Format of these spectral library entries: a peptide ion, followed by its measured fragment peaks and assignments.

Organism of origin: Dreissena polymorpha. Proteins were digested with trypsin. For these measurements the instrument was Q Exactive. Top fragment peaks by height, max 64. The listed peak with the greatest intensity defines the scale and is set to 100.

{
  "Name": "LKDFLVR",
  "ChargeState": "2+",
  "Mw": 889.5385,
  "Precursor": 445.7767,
  "peaks": [[129.102, 100], [359.028, 65], [649.367, 57, "y5"], [86.097, 40, "L/I immonium"], [534.339, 25, "y4"], [84.081, 24, "K-NH3 immonium"], [91.058, 16], [167.056, 15], [120.081, 15, "F immonium"], [175.119, 14, "y1"], [70.066, 11], [73.047, 11], [389.234, 9, "y6^2"], [127.087, 8], [149.045, 7], [72.082, 7, "V immonium"], [341.018, 7], [380.723, 6, "y6-NH3^2"], [175.091, 5], [376.186, 5, "DFL internal"], [387.269, 5, "y3"], [272.171, 5], [777.457, 5, "y6"], [225.042, 4], [147.112, 4], [136.075, 4], [574.331, 4], [263.102, 4], [214.017, 3], [242.186, 3, "b2"], [257.160, 3, "y2-NH3"], [110.072, 3], [199.108, 3], [84.045, 3], [227.101, 3], [187.144, 3], [357.212, 3, "b3"], [324.987, 2], [130.087, 2], [687.416, 2], [274.187, 2, "y2"], [223.063, 2], [226.118, 2], [225.160, 2, "b2-NH3"], [632.338, 1, "y5-NH3"], [288.202, 1], [143.118, 1], [534.250, 1], [272.124, 1], [102.055, 1], [473.287, 1], [168.056, 1], [158.092, 1, "y1-NH3"], [342.997, 1]]
}
Chance of being right: 99%